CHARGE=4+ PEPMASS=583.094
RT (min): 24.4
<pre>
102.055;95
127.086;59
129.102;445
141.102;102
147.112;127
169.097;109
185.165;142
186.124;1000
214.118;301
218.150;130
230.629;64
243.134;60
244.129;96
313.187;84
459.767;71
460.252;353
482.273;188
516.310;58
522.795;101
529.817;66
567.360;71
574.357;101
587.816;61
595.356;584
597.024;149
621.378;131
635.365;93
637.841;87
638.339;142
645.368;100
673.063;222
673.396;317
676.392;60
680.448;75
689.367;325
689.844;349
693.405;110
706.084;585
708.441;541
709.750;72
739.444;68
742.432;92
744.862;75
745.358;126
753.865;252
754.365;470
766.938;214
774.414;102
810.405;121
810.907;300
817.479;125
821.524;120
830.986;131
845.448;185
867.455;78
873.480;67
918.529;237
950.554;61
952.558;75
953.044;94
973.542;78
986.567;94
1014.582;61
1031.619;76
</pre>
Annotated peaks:
  147.11 y1 +K
  218.15 y2 +A
  574.36 y6
  817.48 y8 +KD
  918.53 y9 +T
  459.77 y9(2+)
  1031.62 y10 +I
  516.31 y10(2+)
  621.38 y12(2+) +PL
  693.41 y14(2+) +GS
  766.94 y15(2+) +F
  830.99 y16(2+) +K
  597.02 y17(3+) +K
  635.37 y18(3+) +D
  673.06 y19(3+) +I
  706.08 y20(3+) +V
  529.82 y20(4+)
  214.12 b2 +NV
  313.19 b3 +V
  129.10 y1-H2O
  1014.58 y10-NH3
  186.12 a2
  673.40 y19(3+) 13C
Candidates:
1) NVVIDKKFGSPLITKDGVTVAK (very high)
Modified residues: none
Calculated monoisotopic mass: 2328.3417 Da
Explained intensity: 43%
Cleavages seen: 14 of 21
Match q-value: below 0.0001
Species: Akkermansia muciniphila
Probably co-isolated: PRDIIILECTEAKAEGKPTSR (4+, m/z 582.57): y4 460.25, b4 482.27, b5 595.36, y6 645.37, b6 708.44, y7 774.41, b7 821.52, y8 845.45, y9 973.54

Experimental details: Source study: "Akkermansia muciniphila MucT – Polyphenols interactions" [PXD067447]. Species: Akkermansia muciniphila ATCC BAA-835. Sample conditions: strain: MucT (ATCC BAA-835); material: cells; medium: basal medium; treatment: vehicle control; time: 21 h. Protease used: trypsin. Recorded with HCD fragmentation (instrument: Orbitrap Exploris 480).